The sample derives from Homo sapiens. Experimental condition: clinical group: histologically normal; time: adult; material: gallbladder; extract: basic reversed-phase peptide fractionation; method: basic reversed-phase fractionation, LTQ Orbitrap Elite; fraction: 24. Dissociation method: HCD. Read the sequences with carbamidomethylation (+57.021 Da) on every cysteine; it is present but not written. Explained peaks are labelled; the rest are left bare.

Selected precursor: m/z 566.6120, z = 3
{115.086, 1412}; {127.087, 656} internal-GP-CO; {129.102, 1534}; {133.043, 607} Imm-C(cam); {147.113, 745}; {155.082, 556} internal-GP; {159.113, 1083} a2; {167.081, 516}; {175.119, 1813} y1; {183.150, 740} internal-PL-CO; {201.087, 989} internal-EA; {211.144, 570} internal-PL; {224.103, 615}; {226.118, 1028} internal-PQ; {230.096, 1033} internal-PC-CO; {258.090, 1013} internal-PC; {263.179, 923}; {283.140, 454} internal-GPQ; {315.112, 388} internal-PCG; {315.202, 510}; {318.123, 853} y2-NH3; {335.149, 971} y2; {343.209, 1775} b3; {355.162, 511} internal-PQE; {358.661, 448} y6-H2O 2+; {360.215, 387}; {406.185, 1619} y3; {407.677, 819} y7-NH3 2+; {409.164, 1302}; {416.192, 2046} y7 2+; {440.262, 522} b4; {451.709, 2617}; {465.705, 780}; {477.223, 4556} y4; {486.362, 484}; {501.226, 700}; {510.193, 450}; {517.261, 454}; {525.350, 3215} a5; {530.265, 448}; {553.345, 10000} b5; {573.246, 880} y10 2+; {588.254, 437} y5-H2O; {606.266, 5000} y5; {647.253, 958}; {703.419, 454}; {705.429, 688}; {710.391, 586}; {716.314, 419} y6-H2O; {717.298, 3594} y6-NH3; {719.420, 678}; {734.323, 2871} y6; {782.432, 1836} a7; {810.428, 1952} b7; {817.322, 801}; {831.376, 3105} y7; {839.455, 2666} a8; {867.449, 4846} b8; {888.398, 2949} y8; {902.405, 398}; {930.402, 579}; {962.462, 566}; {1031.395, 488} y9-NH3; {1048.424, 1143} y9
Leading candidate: SVRPLPCGPQEAACR (confidence 99%)
Formula: C69H116N24O22S2
Precursor error: +0.3 ppm
Matched intensity: 78%
Backbone bonds with an ion: 12 of 14
Organism: Homo sapiens
Measured neutral mass: 1696.814 Da
Order not shown by the fragments: S1-R3